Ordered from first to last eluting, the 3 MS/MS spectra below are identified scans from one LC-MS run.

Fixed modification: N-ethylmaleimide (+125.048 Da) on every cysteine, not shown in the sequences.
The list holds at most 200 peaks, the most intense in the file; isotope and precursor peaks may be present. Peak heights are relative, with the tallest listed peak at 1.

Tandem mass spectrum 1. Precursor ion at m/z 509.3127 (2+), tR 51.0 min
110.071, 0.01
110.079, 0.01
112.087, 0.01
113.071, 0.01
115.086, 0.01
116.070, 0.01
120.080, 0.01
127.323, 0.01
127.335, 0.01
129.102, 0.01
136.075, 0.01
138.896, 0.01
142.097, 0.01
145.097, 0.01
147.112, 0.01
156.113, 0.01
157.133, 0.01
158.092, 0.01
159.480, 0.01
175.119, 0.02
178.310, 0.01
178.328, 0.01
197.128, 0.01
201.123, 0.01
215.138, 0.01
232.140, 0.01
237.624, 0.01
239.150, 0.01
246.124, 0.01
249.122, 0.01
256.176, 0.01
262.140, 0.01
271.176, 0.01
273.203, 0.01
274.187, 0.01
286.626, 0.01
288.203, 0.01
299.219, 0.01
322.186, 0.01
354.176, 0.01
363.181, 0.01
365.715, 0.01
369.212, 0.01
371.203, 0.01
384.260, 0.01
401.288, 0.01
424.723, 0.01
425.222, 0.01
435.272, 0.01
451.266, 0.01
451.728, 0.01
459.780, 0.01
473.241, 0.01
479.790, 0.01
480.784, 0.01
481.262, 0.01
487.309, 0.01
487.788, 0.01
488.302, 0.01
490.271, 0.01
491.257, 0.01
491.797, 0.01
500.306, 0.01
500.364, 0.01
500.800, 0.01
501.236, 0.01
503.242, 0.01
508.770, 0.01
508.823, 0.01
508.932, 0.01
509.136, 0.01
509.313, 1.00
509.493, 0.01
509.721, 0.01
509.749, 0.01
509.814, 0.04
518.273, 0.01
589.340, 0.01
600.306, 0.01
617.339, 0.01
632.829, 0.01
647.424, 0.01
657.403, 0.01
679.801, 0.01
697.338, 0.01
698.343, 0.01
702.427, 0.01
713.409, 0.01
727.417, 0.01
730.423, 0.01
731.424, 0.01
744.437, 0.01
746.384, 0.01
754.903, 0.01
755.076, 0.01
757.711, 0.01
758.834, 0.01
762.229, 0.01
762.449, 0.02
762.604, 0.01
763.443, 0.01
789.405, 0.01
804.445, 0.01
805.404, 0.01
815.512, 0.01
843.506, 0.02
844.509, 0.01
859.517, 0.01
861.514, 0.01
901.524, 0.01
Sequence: VRDFVLLR
Probability: 0.99
Calculated monoisotopic mass: 1016.6131 Da
Explained intensity: 91%
Bonds covered: 7 of 7
Peak labels:
175.119  y1
288.203  y2
401.288  y3
647.424  y5
762.449  y6
459.780  y7²⁺
256.176  b2
371.203  b3
518.273  b4
617.339  b5
730.423  b6
365.715  b6²⁺
843.506  b7
158.092  y1-NH3
271.176  y2-NH3
384.260  y3-NH3
744.437  y6-H2O
901.524  y7-NH3
451.266  y7-NH3²⁺
239.150  b2-NH3
354.176  b3-NH3
589.340  a5
702.427  a6
815.512  a7
500.306  precursor-H2O²⁺
500.800  precursor-NH3²⁺
509.313  precursor²⁺
112.087  imm R-NH3
120.080  imm F
731.424  b6 isotope
844.509  b7 isotope

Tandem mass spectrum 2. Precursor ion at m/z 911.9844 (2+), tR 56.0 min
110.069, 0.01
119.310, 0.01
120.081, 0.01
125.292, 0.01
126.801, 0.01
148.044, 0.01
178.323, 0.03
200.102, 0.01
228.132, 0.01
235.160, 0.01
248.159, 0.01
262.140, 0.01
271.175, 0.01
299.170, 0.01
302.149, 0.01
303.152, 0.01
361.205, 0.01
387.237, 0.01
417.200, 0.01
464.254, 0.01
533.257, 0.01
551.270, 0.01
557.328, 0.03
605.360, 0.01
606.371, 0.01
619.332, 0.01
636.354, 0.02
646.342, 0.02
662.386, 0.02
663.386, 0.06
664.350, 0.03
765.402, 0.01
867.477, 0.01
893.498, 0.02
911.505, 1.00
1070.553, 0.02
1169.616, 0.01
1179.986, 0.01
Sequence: AAGVVQQVQDAAQPVVDK
Probability: 0.90
Calculated monoisotopic mass: 1821.9585 Da
Explained intensity: 10%
Bonds covered: 7 of 17
Taxon: Rhodotorula toruloides
Peak labels:
262.140  y2
361.205  y3
557.328  y5
1070.553  y10
1169.616  y11
200.102  b3
299.170  b4
867.477  y17-H2O²⁺
636.354  b7-H2O
271.175  a4
228.132  int(AGV)

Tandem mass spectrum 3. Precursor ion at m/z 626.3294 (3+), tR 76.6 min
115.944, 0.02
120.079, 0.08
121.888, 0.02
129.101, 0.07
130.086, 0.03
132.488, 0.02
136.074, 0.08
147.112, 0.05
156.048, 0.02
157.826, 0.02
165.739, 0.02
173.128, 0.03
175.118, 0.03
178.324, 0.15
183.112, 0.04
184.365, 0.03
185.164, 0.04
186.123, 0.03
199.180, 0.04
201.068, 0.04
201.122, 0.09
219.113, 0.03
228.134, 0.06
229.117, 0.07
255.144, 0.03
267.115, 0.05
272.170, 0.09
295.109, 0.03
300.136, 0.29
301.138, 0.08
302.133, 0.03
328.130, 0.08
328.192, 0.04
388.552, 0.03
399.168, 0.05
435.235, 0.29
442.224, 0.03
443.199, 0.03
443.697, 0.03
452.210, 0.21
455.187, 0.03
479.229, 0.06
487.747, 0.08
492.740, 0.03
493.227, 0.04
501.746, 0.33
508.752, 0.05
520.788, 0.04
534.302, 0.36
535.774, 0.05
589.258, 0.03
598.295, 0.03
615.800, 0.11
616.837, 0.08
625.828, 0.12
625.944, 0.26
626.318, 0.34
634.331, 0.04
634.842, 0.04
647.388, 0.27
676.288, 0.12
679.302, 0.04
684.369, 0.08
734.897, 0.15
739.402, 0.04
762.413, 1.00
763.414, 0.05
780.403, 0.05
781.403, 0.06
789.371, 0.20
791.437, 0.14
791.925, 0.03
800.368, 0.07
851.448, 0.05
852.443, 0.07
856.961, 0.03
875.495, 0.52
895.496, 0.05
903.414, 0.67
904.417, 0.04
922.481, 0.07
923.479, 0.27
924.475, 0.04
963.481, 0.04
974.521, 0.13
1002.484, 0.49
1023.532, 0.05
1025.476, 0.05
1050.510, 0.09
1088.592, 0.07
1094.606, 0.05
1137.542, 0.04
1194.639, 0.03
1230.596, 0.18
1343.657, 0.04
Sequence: SDRETSLNVIDLVYPR
Probability: 0.99
Calculated monoisotopic mass: 1875.9690 Da
Explained intensity: 55%
Bonds covered: 11 of 15
Peak labels:
175.118  y1
272.170  y2
435.235  y3
534.302  y4
647.388  y5
762.413  y6
875.495  y7
589.258  b5
676.288  b6
789.371  b7
903.414  b8
452.210  b8²⁺
1002.484  b9
501.746  b9²⁺
1230.596  b11
615.800  b11²⁺
255.144  y2-NH3
492.740  b9-H2O²⁺
493.227  b9-NH3²⁺
173.128  int(SL-CO)
183.112  int(SL-H2O)
201.122  int(SL)
228.134  int(LN)
229.117  int(ID)
136.074  imm Y
763.414  y6 isotope
904.417  b8 isotope

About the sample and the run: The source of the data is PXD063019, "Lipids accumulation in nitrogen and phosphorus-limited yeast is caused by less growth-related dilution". Species listed for the study: Yarrowia lipolytica and Rhodotorula toruloides. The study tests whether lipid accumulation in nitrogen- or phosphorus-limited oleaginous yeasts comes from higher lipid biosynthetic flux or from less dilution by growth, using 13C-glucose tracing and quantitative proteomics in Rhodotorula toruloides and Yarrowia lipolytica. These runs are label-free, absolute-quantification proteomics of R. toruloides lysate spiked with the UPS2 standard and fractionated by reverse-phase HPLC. Conditions of this sample: strain: IFO0880; material: cells; method: label-free data-dependent acquisition, Orbitrap Fusion Lumos. Digest: trypsin. Precursors were fragmented using HCD.